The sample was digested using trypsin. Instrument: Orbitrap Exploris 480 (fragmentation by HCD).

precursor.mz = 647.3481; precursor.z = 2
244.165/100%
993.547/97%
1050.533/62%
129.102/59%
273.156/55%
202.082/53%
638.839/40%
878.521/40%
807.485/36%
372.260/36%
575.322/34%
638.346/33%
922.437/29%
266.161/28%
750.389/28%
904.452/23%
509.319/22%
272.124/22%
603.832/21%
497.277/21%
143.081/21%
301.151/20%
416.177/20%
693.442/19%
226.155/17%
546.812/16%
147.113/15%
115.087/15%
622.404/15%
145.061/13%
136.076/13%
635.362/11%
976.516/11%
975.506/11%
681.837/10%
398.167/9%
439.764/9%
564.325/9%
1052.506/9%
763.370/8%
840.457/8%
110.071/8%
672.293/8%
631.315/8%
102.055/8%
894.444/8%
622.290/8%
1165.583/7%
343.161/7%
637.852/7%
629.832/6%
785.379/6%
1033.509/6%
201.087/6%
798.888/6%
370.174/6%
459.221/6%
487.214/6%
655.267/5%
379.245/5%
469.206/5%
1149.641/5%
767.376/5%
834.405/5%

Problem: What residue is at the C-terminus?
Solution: K = lysine.

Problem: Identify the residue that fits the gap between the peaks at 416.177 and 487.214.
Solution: The peaks are 71.037 apart, matching alanine (A) with residue mass 71.037.

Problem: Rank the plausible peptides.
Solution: SGGVDANALHKPK
Match confidence: 0.99

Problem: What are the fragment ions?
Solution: 110.071 -> imm. H; 129.102 -> y1-18; 145.061 -> b2; 147.113 -> y1; 202.082 -> b3; 226.155 -> y2-18; 244.165 -> y2; 266.161 -> internal-HK; 272.124 -> internal-GVD; 273.156 -> a4; 301.151 -> b4; 343.161 -> internal-GVDA; 372.260 -> y3; 379.245 -> internal-LHK; 398.167 -> b5-18; 416.177 -> b5; 439.764 -> y8(2+); 459.221 -> a6; 469.206 -> b6-18; 487.214 -> b6; 497.277 -> y9(2+); 509.319 -> y4; 546.812 -> y10(2+); 575.322 -> y11(2+); 603.832 -> y12(2+); 622.404 -> y5; 638.346 -> precursor-18(2+); 638.839 -> precursor-17(2+); 655.267 -> b8-17; 672.293 -> b8; 693.442 -> y6; 767.376 -> b9-18; 785.379 -> b9; 807.485 -> y7; 878.521 -> y8; 894.444 -> a10; 922.437 -> b10; 976.516 -> y9-17; 993.547 -> y9; 1033.509 -> b11-17; 1050.533 -> b11; 1149.641 -> y11

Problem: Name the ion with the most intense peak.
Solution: It is y2 at m/z 244.165: the last 2 residues (PK), charge 1+.

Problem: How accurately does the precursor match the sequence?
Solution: m/z (calc) = 647.3491; error = -1.6 ppm.